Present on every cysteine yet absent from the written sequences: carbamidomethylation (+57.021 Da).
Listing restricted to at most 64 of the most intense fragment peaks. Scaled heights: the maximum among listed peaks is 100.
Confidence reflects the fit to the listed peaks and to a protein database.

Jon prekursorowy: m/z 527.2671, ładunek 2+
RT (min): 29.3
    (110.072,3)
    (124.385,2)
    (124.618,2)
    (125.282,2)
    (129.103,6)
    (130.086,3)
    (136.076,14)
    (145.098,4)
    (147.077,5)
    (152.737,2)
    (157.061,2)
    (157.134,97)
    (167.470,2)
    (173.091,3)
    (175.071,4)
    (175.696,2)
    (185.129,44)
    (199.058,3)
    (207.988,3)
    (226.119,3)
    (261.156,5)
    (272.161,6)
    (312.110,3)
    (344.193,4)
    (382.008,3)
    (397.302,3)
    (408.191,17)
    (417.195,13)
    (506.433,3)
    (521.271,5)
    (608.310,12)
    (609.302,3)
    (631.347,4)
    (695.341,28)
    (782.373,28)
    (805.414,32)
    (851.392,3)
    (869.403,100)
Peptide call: ALSSSSIM[Oxidation]NK
Posterior probability: 99%
Alternatives: -
Modifications: oxidation on M8
Monoisotopic mass: 1052.5172 Da
Precursor error: +2.3 ppm
Intensity explained: 77%
Backbone bonds with an ion: 7 of 9
Observed mass: 1052.520 Da
Order taken from the database: A1-L2, N9-K10
Assignments:
y1-H2O	129.103
y1-NH3	130.086
internal-SS-CO	147.077
internal-SS-H2O	157.061
a2	157.134
internal-SS	175.071
b2	185.129
y2	261.156
b3	272.161
y3-CH4SO	344.193
y3	408.191
y4	521.271
y5	608.310
y6	695.341
y7	782.373
y8-H2O	851.392
y8	869.403

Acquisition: Sample organism: Homo sapiens. The data were collected using HCD fragmentation.